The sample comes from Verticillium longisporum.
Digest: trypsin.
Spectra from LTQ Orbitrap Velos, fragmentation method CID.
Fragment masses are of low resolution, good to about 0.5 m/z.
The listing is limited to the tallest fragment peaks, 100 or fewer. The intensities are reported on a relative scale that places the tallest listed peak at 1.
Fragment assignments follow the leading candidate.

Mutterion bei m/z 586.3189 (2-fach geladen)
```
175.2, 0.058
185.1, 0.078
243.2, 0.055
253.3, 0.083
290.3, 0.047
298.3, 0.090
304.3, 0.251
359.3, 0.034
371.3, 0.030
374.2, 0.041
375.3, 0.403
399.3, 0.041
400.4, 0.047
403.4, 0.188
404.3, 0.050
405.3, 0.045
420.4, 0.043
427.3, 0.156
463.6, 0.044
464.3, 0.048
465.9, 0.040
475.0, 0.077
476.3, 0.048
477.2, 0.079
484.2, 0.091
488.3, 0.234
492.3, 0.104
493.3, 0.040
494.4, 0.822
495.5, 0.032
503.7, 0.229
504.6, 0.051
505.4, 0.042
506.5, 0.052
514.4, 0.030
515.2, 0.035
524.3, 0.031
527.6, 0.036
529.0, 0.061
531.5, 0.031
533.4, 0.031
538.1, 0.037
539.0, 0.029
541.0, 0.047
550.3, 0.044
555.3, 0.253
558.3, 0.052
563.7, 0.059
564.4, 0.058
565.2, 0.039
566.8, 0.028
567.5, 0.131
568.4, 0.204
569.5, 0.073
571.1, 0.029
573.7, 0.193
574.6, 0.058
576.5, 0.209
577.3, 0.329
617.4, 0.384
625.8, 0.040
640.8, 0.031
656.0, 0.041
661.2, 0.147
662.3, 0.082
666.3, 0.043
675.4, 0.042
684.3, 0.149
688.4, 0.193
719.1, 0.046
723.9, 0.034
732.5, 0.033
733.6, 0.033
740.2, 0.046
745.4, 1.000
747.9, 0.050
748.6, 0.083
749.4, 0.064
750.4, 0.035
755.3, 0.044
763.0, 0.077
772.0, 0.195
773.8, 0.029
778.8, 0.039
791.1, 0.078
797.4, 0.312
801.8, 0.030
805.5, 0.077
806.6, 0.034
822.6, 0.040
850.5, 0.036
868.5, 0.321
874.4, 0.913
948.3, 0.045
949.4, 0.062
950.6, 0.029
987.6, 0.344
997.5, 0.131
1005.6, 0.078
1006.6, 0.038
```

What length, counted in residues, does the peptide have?
11 residues.

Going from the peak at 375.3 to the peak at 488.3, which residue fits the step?
Difference 113.0, in line with leucine or isoleucine (L/I) (residue mass 113.1).

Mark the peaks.
175.2 (y_1), 304.3 (y_2), 375.3 (y_3), 488.3 (y_4), 617.4 (y_5), 688.4 (y_6), 745.4 (y_7), 874.4 (y_8), 987.6 (y_9), 494.4 (y_9²⁺), 185.1 (b_2), 298.3 (b_3), 427.3 (b_4), 484.2 (b_5), 555.3 (b_6), 684.3 (b_7), 797.4 (b_8), 868.5 (b_9), 997.5 (b_10), 666.3 (b_7-H2O), 850.5 (b_9-H2O), 399.3 (a_4), 577.3 (precursor-H2O²⁺)

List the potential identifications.
ALIEGAELAER (99%)

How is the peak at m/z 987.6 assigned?
m/z 987.6 is identified as y_9, representing the last 9 residues (IEGAELAER), charge 1+.

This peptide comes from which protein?
glucan 1,4-alpha-glucosidase (BN1723_014611, A0A0G4MDN5), residues 505 to 515 (shared; other genes: 4).

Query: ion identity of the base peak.
m/z 745.4 is due to y_7, that is, the last 7 residues (GAELAER), charge 1+.

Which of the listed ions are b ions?
b2, b3, b4, b5, b6, b7, b8, b9 and b10.